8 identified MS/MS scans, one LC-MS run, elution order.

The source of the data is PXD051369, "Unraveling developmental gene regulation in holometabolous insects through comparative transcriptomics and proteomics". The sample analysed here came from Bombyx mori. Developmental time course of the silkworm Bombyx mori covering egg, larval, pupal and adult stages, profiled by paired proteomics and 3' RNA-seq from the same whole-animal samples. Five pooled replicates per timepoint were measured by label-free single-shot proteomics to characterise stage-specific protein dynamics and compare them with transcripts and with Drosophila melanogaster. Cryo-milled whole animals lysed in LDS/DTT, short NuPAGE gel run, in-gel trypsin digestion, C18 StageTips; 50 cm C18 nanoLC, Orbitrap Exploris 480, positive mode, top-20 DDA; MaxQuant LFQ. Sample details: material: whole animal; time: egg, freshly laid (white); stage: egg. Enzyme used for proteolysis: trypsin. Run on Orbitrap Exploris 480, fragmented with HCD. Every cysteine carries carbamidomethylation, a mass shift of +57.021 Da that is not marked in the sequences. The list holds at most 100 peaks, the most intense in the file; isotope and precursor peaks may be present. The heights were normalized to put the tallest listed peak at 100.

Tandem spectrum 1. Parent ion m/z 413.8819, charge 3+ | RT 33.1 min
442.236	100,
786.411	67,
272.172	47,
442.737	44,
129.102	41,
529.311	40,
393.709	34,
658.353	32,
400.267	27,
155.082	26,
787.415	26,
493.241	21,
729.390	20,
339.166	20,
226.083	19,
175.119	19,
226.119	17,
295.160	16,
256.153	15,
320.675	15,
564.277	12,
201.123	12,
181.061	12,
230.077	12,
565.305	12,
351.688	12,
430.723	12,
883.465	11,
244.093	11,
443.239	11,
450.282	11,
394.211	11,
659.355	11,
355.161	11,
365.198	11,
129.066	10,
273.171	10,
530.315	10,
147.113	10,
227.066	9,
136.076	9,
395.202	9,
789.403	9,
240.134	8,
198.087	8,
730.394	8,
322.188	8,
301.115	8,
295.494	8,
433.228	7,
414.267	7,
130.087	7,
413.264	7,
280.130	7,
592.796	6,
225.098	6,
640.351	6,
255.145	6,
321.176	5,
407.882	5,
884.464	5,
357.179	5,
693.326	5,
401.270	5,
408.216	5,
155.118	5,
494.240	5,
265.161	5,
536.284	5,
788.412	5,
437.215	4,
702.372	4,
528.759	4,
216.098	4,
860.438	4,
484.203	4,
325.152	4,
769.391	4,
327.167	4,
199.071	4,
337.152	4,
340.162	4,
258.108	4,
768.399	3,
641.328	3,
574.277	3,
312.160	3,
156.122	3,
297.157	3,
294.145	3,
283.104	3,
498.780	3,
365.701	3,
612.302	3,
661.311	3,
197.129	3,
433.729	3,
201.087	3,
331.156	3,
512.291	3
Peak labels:
175.119 → y1 +R
272.172 → y2 +P
400.267 → y3 +K
529.311 → y4 +E
265.161 → y4(2+)
658.353 → y5 +E
729.390 → y6 +A
365.198 → y6(2+)
786.411 → y7 +G
393.709 → y7(2+)
883.465 → y8 +P
442.236 → y8(2+)
295.160 → y8(3+)
498.780 → y9(2+) +L
244.093 → b2 +QD
357.179 → b3 +L
255.145 → y2-NH3
256.153 → y4-H2O(2+)
641.328 → y5-NH3
320.675 → y5-H2O(2+)
768.399 → y7-H2O
769.391 → y7-NH3
433.228 → y8-H2O(2+)
226.083 → b2-H2O
227.066 → b2-NH3
339.166 → b3-H2O
493.241 → b5-H2O
564.277 → b6-H2O
693.326 → b7-H2O
216.098 → a2
407.882 → parent-H2O(3+)
129.066 → int(GA)
155.082 → int(PG)
201.087 → int(AE)
226.119 → int(PGA)
258.108 → int(GAE)
355.161 → int(PGAE)
484.203 → int(PGAEE)
612.302 → int(PGAEEK)
295.494 → y8(3+) M+1
321.176 → y5-H2O(2+) M+1
365.701 → y6(2+) M+1
394.211 → y7(2+) M+1
401.270 → y3 M+1
408.216 → parent-H2O(3+) M+1
433.729 → y8-H2O(2+) M+1
442.737 → y8(2+) M+1
443.239 → y8(2+) M+2
494.240 → b5-H2O M+1
530.315 → y4 M+1
659.355 → y5 M+1
730.394 → y6 M+1
787.415 → y7 M+1
788.412 → y7 M+2
884.464 → y8 M+1
Putative peptide: QDLPGAEEKPR [confident]
Intensity explained: 72%; Stretches of unproven order: Q1-D2

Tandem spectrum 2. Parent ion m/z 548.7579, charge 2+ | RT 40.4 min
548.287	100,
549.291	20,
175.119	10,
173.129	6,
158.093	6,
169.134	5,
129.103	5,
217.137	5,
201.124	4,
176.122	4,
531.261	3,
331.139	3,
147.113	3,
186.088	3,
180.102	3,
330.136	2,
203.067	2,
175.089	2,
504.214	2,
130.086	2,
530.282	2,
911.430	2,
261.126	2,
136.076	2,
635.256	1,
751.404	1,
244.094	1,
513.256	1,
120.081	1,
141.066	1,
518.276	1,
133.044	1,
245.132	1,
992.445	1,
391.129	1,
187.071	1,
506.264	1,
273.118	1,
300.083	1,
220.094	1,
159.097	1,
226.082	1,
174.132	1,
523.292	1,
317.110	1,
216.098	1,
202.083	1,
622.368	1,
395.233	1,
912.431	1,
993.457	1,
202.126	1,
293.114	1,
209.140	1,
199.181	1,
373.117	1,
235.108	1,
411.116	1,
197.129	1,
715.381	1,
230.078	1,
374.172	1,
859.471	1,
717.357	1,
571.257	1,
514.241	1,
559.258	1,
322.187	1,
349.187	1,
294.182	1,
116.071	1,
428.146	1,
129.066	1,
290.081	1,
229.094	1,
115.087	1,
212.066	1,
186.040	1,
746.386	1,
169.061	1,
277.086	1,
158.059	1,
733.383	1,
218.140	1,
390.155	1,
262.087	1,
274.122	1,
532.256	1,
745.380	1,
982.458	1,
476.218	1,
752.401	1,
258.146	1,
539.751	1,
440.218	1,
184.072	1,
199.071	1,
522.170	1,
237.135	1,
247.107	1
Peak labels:
147.113 → y1 +K
294.182 → y2 +F
395.233 → y3 +T
523.292 → y4 +Q
622.368 → y5 +V
751.404 → y6 +E
911.430 → y7 +C
982.458 → y8 +A
186.088 → b2 +NA
129.103 → y1-H2O
130.086 → y1-NH3
506.264 → y4-NH3
733.383 → y6-H2O
169.061 → b2-NH3
158.093 → a2
539.751 → parent-H2O(2+)
120.081 → Imm-F
133.044 → Imm-C(cam)
159.097 → a2 M+1
752.401 → y6 M+1
912.431 → y7 M+1
Putative peptide: NACEVQTFK [confident]
Intensity explained: 13%; Stretches of unproven order: none

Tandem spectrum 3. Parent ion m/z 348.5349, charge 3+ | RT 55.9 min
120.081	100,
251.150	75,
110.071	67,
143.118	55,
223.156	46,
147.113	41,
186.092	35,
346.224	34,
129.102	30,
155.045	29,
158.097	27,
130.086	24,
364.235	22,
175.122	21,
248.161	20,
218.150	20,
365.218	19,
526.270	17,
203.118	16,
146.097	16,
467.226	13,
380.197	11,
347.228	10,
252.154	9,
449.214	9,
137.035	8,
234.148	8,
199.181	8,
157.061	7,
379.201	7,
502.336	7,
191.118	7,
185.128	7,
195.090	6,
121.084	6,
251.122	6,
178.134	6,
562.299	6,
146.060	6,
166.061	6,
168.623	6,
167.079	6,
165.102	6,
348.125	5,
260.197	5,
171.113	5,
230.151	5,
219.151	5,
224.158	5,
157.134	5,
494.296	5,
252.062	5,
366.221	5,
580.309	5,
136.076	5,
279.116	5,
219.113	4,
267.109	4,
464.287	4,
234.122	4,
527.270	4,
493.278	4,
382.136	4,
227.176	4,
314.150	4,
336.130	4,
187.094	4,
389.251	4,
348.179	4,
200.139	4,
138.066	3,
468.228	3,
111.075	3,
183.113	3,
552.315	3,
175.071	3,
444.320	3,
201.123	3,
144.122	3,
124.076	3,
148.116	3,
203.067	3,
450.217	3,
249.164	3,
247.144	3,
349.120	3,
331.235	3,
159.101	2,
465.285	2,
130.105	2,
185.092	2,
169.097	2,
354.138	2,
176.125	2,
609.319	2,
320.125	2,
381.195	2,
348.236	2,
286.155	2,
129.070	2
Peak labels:
147.113 → y1 +K
218.150 → y2 +A
365.218 → y3 +F
183.113 → y3(2+)
464.287 → y4 +V
251.150 → b2 +IH
380.197 → b3 +E
467.226 → b4 +S
580.309 → b5 +L
129.102 → y1-H2O
130.086 → y1-NH3
200.139 → y2-H2O
201.123 → y2-NH3
449.214 → b4-H2O
562.299 → b5-H2O
223.156 → a2
552.315 → a5
191.118 → int(FA-CO)
219.113 → int(FA)
219.151 → int(VF-CO)
247.144 → int(VF)
267.109 → int(HE)
336.130 → int(HES-H2O)
354.138 → int(HES)
110.071 → Imm-H
120.081 → Imm-F
111.075 → Imm-H M+1
121.084 → Imm-F M+1
130.105 → y1-H2O M+1
148.116 → y1 M+1
224.158 → a2 M+1
252.154 → b2 M+1
366.221 → y3 M+1
450.217 → b4-H2O M+1
468.228 → b4 M+1
Putative peptide: IHESLVFAK [confident]
Intensity explained: 51%; Stretches of unproven order: I1-H2

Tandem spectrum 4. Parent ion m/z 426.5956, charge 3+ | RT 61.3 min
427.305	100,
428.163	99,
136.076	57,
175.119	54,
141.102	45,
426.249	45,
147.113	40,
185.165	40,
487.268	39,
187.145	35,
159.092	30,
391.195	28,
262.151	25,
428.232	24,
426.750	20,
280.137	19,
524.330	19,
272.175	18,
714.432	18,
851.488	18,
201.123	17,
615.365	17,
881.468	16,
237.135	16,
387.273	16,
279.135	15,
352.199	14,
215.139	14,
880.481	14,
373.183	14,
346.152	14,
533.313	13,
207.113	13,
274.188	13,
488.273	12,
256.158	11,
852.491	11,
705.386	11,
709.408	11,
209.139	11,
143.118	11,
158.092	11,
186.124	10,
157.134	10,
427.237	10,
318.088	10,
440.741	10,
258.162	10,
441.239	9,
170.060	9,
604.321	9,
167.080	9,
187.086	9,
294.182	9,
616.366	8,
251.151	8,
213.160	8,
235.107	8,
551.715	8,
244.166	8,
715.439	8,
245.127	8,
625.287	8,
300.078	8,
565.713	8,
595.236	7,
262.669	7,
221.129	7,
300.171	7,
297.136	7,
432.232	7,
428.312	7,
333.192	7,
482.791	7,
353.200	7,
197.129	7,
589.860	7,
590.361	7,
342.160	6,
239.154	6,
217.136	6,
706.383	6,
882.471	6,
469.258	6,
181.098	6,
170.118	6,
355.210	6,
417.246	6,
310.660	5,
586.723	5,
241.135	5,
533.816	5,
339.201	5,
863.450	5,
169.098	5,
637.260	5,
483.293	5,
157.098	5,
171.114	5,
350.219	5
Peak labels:
147.113 → y1 +K
333.192 → y2 +W
487.268 → y4 +PG
615.365 → y5 +K
714.432 → y6 +V
851.488 → y7 +H
482.791 → y8(2+) +I
533.313 → y9(2+) +T
589.860 → y10(2+) +L
213.160 → b2 +VL
373.183 → y3-NH3
469.258 → y4-H2O
185.165 → a2
350.219 → int(IHV)
352.199 → int(TIH)
159.092 → Imm-W
353.200 → int(TIH) M+1
483.293 → y8(2+) M+1
488.273 → y4 M+1
533.816 → y9(2+) M+1
590.361 → y10(2+) M+1
616.366 → y5 M+1
715.439 → y6 M+1
852.491 → y7 M+1
Putative peptide: VLTIHVKPGWK [confident]
Intensity explained: 23%; Stretches of unproven order: P8-G9
Likely interfering peptide: LWVGNGQHIVR (3+), giving y1 175.119, y2 274.188, b2 300.171, y3 387.273, y4 524.330, y6 709.408, y8 880.481

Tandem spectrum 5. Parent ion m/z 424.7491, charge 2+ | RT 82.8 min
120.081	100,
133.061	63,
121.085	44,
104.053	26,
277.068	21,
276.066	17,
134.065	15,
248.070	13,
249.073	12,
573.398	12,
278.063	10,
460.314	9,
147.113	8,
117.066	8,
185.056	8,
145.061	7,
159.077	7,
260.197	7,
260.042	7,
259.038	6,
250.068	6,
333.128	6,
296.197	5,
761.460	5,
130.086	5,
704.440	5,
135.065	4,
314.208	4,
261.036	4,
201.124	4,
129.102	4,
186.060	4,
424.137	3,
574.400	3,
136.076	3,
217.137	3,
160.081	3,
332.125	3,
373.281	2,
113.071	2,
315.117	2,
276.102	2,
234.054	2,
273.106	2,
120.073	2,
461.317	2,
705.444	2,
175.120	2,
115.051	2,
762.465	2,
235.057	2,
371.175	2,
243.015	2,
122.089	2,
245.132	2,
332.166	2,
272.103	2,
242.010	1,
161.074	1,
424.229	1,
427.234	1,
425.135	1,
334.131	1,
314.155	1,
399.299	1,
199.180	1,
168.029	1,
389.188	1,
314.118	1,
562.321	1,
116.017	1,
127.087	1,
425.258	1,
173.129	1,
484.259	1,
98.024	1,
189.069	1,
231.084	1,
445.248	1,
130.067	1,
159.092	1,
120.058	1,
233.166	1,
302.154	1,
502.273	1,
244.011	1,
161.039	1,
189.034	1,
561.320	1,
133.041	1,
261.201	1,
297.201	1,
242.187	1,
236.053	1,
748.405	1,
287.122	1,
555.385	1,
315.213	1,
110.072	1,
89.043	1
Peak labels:
147.113 → y1 +K
260.197 → y2 +I
373.281 → y3 +L
460.314 → y4 +S
573.398 → y5 +L
704.440 → y6 +M
761.460 → y7 +G
145.061 → b2 +SG
276.102 → b3 +M
389.188 → b4 +L
129.102 → y1-H2O
130.086 → y1-NH3
242.187 → y2-H2O
555.385 → y5-H2O
371.175 → b4-H2O
117.066 → a2
296.197 → int(LSL-H2O)
302.154 → int(GML)
314.155 → int(MLS-H2O)
314.208 → int(LSL)
332.166 → int(MLS)
445.248 → int(MLSL)
104.053 → Imm-M
261.201 → y2 M+1
297.201 → int(LSL-H2O) M+1
315.213 → int(LSL) M+1
461.317 → y4 M+1
574.400 → y5 M+1
705.444 → y6 M+1
762.465 → y7 M+1
Putative peptide: SGMLSLIK [confident]
Intensity explained: 23%; Stretches of unproven order: none

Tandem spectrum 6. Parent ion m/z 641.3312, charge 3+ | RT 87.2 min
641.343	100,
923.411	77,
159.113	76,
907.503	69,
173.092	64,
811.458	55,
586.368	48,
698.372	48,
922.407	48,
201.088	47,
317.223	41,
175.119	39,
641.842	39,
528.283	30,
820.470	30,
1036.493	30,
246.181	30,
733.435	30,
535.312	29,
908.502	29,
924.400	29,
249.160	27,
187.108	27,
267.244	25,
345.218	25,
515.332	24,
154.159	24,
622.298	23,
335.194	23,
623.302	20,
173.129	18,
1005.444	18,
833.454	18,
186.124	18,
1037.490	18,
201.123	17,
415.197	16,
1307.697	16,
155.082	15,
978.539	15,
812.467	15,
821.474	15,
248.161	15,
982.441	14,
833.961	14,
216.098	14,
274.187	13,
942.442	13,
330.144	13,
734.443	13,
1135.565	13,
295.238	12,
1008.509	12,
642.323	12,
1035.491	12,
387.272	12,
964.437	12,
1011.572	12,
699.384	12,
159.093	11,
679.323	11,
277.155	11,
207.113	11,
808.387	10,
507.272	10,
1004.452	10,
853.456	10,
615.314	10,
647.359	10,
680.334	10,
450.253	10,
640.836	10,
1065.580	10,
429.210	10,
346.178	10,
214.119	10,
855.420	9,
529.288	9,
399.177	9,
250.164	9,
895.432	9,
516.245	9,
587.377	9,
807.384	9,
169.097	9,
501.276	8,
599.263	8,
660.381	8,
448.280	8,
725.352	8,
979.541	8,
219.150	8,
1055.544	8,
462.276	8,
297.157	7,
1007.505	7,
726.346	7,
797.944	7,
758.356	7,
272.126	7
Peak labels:
175.119 → y1 +R
274.187 → y2 +V
387.272 → y3 +L
515.332 → y4 +Q
586.368 → y5 +A
733.435 → y6 +F
820.470 → y7 +S
907.503 → y8 +S
978.539 → y9 +A
1065.580 → y10 +S
187.108 → b2 +SV
516.245 → b5 +TNN
615.314 → b6 +V
169.097 → b2-H2O
725.352 → b8-H2O
726.346 → b8-NH3
159.113 → a2
330.144 → int(TNN)
429.210 → int(VTNN)
734.443 → y6 M+1
821.474 → y7 M+1
908.502 → y8 M+1
979.541 → y9 M+1
Putative peptide: SVTNNVGANSASSFAQLVR [confident]
Intensity explained: 26%; Stretches of unproven order: S1-V2, T3-N5, G7-N9

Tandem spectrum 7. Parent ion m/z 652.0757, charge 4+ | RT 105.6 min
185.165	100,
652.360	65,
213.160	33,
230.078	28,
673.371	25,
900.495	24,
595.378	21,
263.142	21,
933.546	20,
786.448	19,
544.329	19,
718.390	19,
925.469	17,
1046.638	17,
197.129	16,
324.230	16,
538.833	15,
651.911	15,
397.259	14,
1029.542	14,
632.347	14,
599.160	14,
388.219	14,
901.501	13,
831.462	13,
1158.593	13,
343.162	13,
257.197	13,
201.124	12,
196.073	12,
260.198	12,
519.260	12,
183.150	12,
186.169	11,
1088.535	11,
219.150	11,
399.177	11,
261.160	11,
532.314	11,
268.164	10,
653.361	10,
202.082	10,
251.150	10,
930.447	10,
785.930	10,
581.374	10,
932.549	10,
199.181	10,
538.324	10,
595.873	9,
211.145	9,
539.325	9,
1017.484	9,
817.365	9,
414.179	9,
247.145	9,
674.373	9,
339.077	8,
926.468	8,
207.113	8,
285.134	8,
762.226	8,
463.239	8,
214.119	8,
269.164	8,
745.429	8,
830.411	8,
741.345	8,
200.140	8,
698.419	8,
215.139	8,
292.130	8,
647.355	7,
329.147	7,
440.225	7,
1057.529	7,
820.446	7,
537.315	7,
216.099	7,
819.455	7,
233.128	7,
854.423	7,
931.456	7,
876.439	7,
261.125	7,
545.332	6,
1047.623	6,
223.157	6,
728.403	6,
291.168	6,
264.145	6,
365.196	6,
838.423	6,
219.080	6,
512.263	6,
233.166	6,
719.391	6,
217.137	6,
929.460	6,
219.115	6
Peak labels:
260.198 → y2 +IK
397.259 → y3 +H
544.329 → y4 +F
673.371 → y5 +E
786.448 → y6 +L
900.495 → y7 +N
1029.542 → y8 +E
1158.593 → y9 +E
213.160 → b2 +IV
1017.484 → y16-NH3(2+)
537.315 → b5-H2O
185.165 → a2
329.147 → int(VND)
343.162 → int(NDI)
365.196 → int(NHI)
399.177 → int(FNH)
414.179 → int(EFH)
512.263 → int(IFNH)
186.169 → a2 M+1
545.332 → y4 M+1
674.373 → y5 M+1
901.501 → y7 M+1
Putative peptide: IVNDIFNHIYAM(+15.99)EENLEFHIK [probable]
Intensity explained: 31%; Stretches of unproven order: I1-V2, N3-M12, I20-K21

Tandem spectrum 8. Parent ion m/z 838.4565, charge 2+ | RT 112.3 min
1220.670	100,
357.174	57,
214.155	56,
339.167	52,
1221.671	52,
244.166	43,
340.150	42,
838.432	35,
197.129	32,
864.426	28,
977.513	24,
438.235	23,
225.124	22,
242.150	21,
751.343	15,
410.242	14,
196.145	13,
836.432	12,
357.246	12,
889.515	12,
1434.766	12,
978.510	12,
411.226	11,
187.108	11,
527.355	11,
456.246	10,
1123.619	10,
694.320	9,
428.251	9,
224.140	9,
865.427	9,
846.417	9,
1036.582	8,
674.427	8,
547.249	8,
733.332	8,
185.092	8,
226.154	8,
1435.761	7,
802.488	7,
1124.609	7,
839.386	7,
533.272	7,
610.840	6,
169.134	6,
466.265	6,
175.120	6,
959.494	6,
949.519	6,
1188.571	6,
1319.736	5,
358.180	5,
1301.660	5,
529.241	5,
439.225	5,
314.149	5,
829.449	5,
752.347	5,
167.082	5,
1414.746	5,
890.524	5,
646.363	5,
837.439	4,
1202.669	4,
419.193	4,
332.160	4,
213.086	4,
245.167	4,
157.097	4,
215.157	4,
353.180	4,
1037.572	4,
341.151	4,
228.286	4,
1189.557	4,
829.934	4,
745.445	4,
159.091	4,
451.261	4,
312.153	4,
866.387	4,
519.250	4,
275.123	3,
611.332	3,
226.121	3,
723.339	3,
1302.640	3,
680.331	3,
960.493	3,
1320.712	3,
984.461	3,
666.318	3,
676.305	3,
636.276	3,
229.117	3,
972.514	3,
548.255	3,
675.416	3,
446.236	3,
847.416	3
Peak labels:
244.166 → y2 +PK
357.246 → y3 +L
527.355 → y5 +GI
674.427 → y6 +F
802.488 → y8 +GA
889.515 → y9 +S
1036.582 → y10 +F
1123.619 → y11 +S
1220.670 → y12 +P
610.840 → y12(2+)
1319.736 → y13 +V
1434.766 → y14 +D
242.150 → b2 +QI
357.174 → b3 +D
456.246 → b4 +V
226.154 → y2-H2O
1202.669 → y12-H2O
224.140 → b2-H2O
225.124 → b2-NH3
339.167 → b3-H2O
340.150 → b3-NH3
438.235 → b4-H2O
439.225 → b4-NH3
1188.571 → b12-H2O
1189.557 → b12-NH3
1301.660 → b13-H2O
1302.640 → b13-NH3
1414.746 → b14-H2O
214.155 → a2
428.251 → a4
829.449 → parent-H2O(2+)
829.934 → parent-NH3(2+)
157.097 → int(PS-CO)
167.082 → int(PS-H2O)
169.134 → int(VP-CO)
185.092 → int(PS)
197.129 → int(VP)
229.117 → int(ID)
314.149 → int(PSF-H2O)
332.160 → int(PSF)
419.193 → int(PSFS)
547.249 → int(PSFSGA)
215.157 → a2 M+1
245.167 → y2 M+1
341.151 → b3-NH3 M+1
358.180 → b3 M+1
548.255 → int(PSFSGA) M+1
890.524 → y9 M+1
1221.671 → y12 M+1
1435.761 → y14 M+1
Putative peptide: QIDVPSFSGAFGILPK [confident]
Intensity explained: 68%; Stretches of unproven order: Q1-I2, G9-A10, G12-I13, P15-K16